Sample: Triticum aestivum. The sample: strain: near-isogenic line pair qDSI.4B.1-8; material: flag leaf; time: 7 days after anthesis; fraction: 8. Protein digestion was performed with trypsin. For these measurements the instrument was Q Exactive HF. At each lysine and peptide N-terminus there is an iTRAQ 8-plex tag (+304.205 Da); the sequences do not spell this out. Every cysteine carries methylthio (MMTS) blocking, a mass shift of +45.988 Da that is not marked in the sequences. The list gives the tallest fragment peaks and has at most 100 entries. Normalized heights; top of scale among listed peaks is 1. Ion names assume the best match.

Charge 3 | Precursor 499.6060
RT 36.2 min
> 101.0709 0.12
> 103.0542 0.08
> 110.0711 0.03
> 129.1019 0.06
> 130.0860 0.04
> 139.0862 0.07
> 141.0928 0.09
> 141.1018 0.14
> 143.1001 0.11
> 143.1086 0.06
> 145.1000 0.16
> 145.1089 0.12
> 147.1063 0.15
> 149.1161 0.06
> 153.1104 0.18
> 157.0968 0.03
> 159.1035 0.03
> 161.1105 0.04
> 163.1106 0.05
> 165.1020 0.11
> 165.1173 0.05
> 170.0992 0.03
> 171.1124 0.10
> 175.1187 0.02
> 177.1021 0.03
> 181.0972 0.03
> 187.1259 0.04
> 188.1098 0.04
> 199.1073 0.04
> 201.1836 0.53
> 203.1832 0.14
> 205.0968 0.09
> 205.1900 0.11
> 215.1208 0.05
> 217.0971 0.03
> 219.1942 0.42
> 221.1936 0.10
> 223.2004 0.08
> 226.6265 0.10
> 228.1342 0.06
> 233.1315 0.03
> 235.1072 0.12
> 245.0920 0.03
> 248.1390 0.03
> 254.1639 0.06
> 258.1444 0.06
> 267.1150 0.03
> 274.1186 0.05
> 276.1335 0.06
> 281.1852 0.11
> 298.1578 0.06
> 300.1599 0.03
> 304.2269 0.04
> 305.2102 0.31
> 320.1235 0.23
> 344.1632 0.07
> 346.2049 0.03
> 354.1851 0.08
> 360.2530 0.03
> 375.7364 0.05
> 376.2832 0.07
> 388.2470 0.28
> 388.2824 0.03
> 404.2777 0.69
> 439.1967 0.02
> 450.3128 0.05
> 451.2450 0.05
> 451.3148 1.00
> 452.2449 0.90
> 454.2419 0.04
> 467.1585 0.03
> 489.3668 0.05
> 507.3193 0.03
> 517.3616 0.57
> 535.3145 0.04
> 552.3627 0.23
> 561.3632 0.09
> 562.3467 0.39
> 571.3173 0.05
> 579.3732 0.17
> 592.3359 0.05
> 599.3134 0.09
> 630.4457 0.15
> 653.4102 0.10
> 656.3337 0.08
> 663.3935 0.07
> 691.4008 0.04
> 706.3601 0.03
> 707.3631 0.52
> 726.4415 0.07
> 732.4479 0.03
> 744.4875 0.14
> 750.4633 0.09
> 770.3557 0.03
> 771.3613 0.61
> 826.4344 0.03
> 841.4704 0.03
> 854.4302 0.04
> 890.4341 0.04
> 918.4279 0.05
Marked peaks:
- 101.07: Imm-Q
- 305.21: whole tag
- 320.12: internal-FGD
- 451.31: y1
- 452.24: b1
- 535.31: b2-CH4SO
- 561.36: y2-H2O
- 562.35: y2-NH3
- 571.32: a2
- 579.37: y2
- 592.34: b3-CH4SO
- 599.31: b2
- 656.33: b3
- 707.36: b4-CH4SO
- 726.44: y3
- 771.36: b4
- 841.47: y4
- 854.43: b5-CH4SO
- 890.43: a5
- 918.43: b5
ID: M[Oxidation]FGDFQK
Confidence in the match: confident
Other contenders: none
Mods: oxidation on M1 | Elemental formula: C54[13C]14H105N15[15N]2O18S | Error: +0.5 ppm | Intensity explained: 39% | Bonds covered: 6 of 6 | Precursor neutral mass: 1495.796 Da | Residues whose order the peaks leave open: none